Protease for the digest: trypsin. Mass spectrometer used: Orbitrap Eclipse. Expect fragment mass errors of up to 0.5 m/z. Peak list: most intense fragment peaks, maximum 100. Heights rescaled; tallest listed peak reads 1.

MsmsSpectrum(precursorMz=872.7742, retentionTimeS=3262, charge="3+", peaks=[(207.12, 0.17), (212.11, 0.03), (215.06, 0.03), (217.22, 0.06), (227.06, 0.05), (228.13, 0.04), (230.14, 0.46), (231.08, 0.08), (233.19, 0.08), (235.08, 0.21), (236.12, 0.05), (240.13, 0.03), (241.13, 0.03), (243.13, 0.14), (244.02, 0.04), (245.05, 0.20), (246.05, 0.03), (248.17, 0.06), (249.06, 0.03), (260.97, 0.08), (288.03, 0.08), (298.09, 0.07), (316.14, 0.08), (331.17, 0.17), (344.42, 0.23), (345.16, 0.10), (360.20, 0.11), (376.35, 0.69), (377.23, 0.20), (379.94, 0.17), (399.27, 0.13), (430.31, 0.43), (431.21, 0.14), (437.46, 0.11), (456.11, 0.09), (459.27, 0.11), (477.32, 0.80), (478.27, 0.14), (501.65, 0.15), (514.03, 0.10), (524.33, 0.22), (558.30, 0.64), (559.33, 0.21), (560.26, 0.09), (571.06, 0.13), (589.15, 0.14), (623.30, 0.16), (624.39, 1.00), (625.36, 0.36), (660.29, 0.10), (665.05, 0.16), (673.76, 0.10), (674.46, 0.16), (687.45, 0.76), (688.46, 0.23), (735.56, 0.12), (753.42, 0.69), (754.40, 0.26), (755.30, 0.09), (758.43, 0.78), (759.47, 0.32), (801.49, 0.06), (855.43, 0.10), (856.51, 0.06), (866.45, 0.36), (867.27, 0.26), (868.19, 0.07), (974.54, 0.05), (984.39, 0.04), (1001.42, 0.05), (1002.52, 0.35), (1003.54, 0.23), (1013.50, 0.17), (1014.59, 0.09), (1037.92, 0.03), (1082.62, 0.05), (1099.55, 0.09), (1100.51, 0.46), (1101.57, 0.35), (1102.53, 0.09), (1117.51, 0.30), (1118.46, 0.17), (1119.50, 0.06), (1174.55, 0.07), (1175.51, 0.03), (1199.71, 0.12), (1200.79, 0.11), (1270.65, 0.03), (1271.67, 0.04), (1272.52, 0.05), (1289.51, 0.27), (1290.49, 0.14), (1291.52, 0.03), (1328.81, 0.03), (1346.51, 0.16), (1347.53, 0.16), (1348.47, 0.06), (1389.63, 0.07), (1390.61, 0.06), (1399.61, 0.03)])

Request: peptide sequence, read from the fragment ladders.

The precursor m/z of 872.7742 at charge 3+ translates to a neutral mass of 2615.301 Da.

The y series goes from the C-terminus, and its starting value is water plus a proton (19.018):
y1 376.35: +357.33 = K(+229.16)
y2 477.32: +100.97 = T
y3 624.39: +147.07 = F
y4 753.42: +129.03 = E
y5 866.45: +113.03 = L/I
y6 1013.50: +147.05 = F
y7 1100.51: +87.01 = S
y8 1199.71: +99.20 = V
y9 1270.65: +70.94 = A
Remaining mass between the last y ion and MH+: 1345.66 = a gap of unknown composition

b-ion series, N-terminus onward, starting at 1.007 (a proton):
b1 331.17: +330.16 = T with the terminal +229.16
b2 430.31: +99.14 = V
b3 558.30: +127.99 = Q
b4 687.45: +129.15 = E
b5 758.43: +70.98 = A
b7 1002.52: +244.09 = a gap that fits D + E, or F + P, or L/I + M, or M(+15.99) + P (order open)
b8 1117.51: +114.99 = D
b9 1174.55: +57.04 = G
b10 1289.51: +114.96 = D
b11 1346.51: +57.00 = G

So far the sequence reads (tmt)-TVQEA[gap 244.09]DGDGAVSFLEFTK(tmt), with masses in place of the unread parts. L stands for leucine or isoleucine, which have the same mass.

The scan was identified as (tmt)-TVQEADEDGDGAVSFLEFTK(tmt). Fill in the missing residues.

244.09: DE, 244.070 by calculation
Calculated mass 2615.301 Da; observed 2615.301 Da.

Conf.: 0.99
Fragment annotation: [(331.17, "b1"), (376.35, "y1"), (377.23, "y1 isotope"), (430.31, "b2"), (431.21, "b2 isotope"), (459.27, "y2-18"), (477.32, "y2"), (478.27, "y2 isotope"), (558.30, "b3"), (559.33, "b3 isotope"), (624.39, "y3"), (625.36, "y3 isotope"), (673.76, "b11^2"), (687.45, "b4"), (688.46, "b4 isotope"), (753.42, "y4"), (754.40, "y4 isotope"), (758.43, "b5"), (759.47, "b5 isotope"), (855.43, "b6-18"), (866.45, "y5"), (867.27, "y5 isotope"), (974.54, "a7"), (984.39, "b7-18"), (1002.52, "b7"), (1003.54, "b7 isotope"), (1013.50, "y6"), (1014.59, "y6 isotope"), (1082.62, "y7-18"), (1099.55, "b8-18"), (1100.51, "y7"), (1101.57, "y7 isotope"), (1117.51, "b8"), (1118.46, "b8 isotope"), (1174.55, "b9"), (1175.51, "b9 isotope"), (1199.71, "y8"), (1200.79, "y8 isotope"), (1270.65, "y9"), (1272.52, "b10-17"), (1289.51, "b10"), (1290.49, "b10 isotope"), (1346.51, "b11"), (1347.53, "b11 isotope"), (1399.61, "b12-18")]